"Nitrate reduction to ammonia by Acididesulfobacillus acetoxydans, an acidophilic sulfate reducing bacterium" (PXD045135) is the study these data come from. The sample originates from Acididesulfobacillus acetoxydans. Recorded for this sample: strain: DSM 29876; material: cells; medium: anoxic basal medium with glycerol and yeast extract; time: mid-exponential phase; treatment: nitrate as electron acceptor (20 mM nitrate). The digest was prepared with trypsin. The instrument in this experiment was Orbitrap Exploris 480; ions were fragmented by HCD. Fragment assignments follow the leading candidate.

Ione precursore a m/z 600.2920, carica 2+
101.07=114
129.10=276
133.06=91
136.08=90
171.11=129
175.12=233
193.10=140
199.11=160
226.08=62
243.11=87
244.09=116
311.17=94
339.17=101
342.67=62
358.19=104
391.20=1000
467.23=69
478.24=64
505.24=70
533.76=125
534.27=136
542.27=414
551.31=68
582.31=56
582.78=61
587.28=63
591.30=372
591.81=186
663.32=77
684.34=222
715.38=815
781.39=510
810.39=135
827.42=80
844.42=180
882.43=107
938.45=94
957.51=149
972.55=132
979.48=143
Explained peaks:
mz,ion
175.12,y1 +R
587.28,y5
684.34,y6 +P
342.67,y6²⁺
781.39,y7 +P
391.20,y7²⁺
882.43,y8 +T
979.48,y9 +P
193.10,a2
136.08,imm(Y)
Sequences that fit:
  GYPTPPGPEER (prob. 99%)
Mods: none; Elemental formula: C53H78N14O18; Monoisotopic mass: 1198.5619 Da; Precursor error: +6.3 ppm; Source protein: Elongator protein 3/MiaB/NifB (DEACI_0319, A0A8S0WDY6); Residues: 535-545; Protein's organism: Acididesulfobacillus acetoxydans; Order not fixed by the main ion series: G1-Y2, G7-E10
Likely also present: QNLEPLSNER, 2+, precursor 600.31. Ions: b2 243.11, y4 505.24, y6 715.38, y7 844.42, y8 957.51